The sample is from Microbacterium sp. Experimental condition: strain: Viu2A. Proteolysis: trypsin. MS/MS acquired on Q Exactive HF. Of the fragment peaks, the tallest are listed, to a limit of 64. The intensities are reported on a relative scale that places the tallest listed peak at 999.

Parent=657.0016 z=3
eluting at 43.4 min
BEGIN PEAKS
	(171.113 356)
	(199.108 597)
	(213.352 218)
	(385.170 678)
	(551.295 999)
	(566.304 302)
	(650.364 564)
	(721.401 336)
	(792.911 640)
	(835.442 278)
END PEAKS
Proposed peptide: TPADPRPSQPSNAVAAYAR
How sure: probable
Elemental formula: C84H133N27O28
Precursor mass error: +0.8 ppm
Intensity explained: 96%
Bond coverage: 6 of 18
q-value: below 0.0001
Precursor neutral mass: 1967.983 Da
Matched peaks: 171.11: a2 | 199.11: b2 | 385.17: b4 | 551.30: y5 | 566.30: int. PRPSQ | 650.36: y6 | 721.40: y7 | 792.91: y15²⁺ | 835.44: y8